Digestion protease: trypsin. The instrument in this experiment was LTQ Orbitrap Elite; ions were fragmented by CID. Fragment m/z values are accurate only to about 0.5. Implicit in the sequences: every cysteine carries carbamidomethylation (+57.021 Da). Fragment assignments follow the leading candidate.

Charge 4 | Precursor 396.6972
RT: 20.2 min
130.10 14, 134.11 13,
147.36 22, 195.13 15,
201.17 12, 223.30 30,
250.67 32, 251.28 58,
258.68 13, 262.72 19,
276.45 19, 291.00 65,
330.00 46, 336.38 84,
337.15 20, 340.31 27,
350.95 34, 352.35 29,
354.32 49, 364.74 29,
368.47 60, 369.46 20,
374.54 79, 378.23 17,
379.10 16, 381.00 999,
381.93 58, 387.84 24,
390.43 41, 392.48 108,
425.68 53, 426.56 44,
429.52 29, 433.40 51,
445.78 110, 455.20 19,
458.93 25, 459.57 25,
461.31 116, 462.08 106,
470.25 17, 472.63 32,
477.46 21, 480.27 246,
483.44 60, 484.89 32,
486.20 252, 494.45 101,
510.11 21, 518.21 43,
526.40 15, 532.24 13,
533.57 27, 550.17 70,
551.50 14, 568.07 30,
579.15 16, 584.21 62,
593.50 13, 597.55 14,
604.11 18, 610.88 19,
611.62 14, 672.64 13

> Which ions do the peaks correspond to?
y_1 (147.36), y_3 (390.43), b_2 (251.28), b_8++ (461.31), b_12+++ (480.27), b_4-H2O (433.40), a_2 (223.30), a_3 (336.38), prec-H2O++++ (392.48)

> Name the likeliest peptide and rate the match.
1) HLLSM[Oxidation]HDAICKDK (prob. 0.95)